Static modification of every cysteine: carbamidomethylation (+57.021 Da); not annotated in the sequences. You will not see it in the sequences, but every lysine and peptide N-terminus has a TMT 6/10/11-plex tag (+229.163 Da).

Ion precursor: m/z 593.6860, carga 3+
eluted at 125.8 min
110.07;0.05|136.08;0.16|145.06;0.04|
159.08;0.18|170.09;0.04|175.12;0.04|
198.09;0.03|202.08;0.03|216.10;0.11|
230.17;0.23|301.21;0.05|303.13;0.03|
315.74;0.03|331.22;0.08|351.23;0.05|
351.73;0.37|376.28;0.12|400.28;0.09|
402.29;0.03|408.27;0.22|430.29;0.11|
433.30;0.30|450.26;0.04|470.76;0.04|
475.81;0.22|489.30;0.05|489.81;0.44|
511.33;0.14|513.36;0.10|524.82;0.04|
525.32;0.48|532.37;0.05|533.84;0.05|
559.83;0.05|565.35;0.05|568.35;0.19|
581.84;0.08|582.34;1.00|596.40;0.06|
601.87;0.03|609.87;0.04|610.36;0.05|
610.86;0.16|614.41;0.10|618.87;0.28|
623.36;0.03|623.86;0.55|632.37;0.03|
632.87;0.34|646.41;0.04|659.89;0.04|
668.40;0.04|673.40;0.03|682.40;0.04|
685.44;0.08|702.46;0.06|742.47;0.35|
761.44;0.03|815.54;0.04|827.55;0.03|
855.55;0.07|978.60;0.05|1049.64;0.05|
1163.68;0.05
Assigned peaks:
m/z 376.28: y1
m/z 433.30: y2
m/z 532.37: y3
m/z 646.41: y4
m/z 761.44: y5
m/z 301.21: b1
m/z 400.28: b2
m/z 513.36: b3
m/z 614.41: b4
m/z 685.44: b5
m/z 742.47: b6
m/z 855.55: b7
m/z 596.40: b4-H2O
m/z 827.55: a7
m/z 136.08: immonium Y
m/z 230.17: cleaved tag
Hits:
- AVLTAGLYDNVGK (99%)
PTMs: only the fixed ones; Precursor error: +1.0 ppm; Bonds covered: 12 of 12; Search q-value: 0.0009; Source protein: ATP-dependent RNA helicase DHX29 (DHX29, A0A0B8S093); Position in protein: 1214-1226; Species: Sus scrofa; Observed mass: 1778.036 Da; Order not shown by the fragments: none

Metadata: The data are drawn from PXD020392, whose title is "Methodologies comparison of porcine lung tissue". Derived from Sus scrofa domesticus. Sample conditions: material: lung tissue; tmt mix: control and hydrogen sulfide inhalation lung samples; fraction: fraction 4. Cleaved with trypsin. The instrument in this experiment was Orbitrap Fusion Lumos; ions were fragmented by HCD.